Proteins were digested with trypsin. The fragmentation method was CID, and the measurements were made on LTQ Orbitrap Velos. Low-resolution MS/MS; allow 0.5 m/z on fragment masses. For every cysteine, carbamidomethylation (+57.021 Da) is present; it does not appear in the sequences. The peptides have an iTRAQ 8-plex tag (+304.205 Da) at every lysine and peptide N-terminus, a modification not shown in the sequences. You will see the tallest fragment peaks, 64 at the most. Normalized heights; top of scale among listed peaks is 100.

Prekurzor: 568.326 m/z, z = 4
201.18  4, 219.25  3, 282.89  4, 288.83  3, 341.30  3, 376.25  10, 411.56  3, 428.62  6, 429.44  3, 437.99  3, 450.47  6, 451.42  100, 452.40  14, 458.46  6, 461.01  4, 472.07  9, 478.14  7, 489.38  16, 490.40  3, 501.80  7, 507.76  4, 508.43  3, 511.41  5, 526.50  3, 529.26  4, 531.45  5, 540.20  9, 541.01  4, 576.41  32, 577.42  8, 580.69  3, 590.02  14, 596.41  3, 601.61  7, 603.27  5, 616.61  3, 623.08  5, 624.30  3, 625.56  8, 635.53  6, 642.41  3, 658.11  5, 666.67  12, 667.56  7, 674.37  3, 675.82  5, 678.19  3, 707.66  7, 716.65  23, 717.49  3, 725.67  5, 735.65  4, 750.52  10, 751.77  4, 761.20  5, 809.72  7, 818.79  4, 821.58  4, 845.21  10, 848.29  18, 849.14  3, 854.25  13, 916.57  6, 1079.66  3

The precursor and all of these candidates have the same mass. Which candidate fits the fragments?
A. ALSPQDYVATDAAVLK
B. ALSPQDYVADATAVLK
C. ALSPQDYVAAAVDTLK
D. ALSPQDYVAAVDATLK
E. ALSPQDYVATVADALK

The answer is E. Matched b and y ions stand at 13 for A, 12 for B, 12 for C, 12 for D and 17 for E.

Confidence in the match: 99%
Annotated peaks: 451.42: y1 | 635.53: y3 | 750.52: y4 | 821.58: y5 | 511.41: y7++ | 596.41: y9++ | 735.65: y11++ | 848.29: y13++ | 376.25: b1 | 489.38: b2 | 576.41: b3 | 916.57: b6 | 1079.66: b7 | 590.02: b8++ | 854.25: b14++ | 716.65: b11-H2O++ | 845.21: b14-H2O++ | 452.40: y1 iso1 | 490.40: b2 iso1 | 577.42: b3 iso1